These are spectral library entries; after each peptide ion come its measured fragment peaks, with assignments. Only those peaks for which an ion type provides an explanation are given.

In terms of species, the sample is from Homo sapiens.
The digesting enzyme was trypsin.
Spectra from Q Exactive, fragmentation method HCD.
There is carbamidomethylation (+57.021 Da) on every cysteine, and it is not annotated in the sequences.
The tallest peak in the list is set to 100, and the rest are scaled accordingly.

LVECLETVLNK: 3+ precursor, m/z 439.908
102.056	59.0 Imm-E
129.103	70.3 y1-H2O
130.087	30.4 y1-NH3
133.043	16.0 Imm-C(cam)
147.113	47.0 y1
173.129	34.8 internal-TV-CO
183.114	16.1 internal-TV-H2O
185.165	100.0 a2
200.138	3.6 internal-LN-CO
201.124	84.5 internal-TV
213.160	59.3 b2
228.135	12.3 internal-LN
229.119	14.2 internal-VE
243.146	3.8 y2-H2O
244.130	24.2 y2-NH3
246.127	18.8 internal-CL-CO
261.156	69.0 y2
272.069	18.8 internal-EC-H2O
274.123	10.7 internal-CL
290.081	21.7 internal-EC
342.202	21.3 b3
357.212	4.1 y3-NH3
374.240	52.7 y3
385.154	5.1 internal-ECL-H2O
389.150	5.2 internal-VEC
403.166	13.5 internal-ECL
473.309	21.9 y4
474.235	4.1 a4
502.233	13.6 b4
574.357	25.3 y5
685.388	11.5 y6-H2O
703.402	4.7 y6
Conf.: 0.99

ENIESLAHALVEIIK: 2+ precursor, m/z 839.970
129.102	16.0 y1-H2O
130.086	27.4 y1-NH3
147.113	48.4 y1
183.112	7.9 internal-SL-H2O
201.124	9.9 internal-SL
209.104	14.4 internal-AH
226.081	60.0 b2-H2O
229.118	8.9 internal-VE
244.093	100.0 b2
260.197	49.5 y2
322.186	9.9 internal-LAH
339.167	15.6 b3-H2O
357.176	14.7 b3
393.223	11.4 internal-LAHA
502.326	11.3 y4
785.514	13.7 y7
922.574	17.7 y8
965.466	15.1 b9
1078.555	12.8 b10
1193.730	12.5 y11
1306.668	17.4 b12
Conf.: 0.99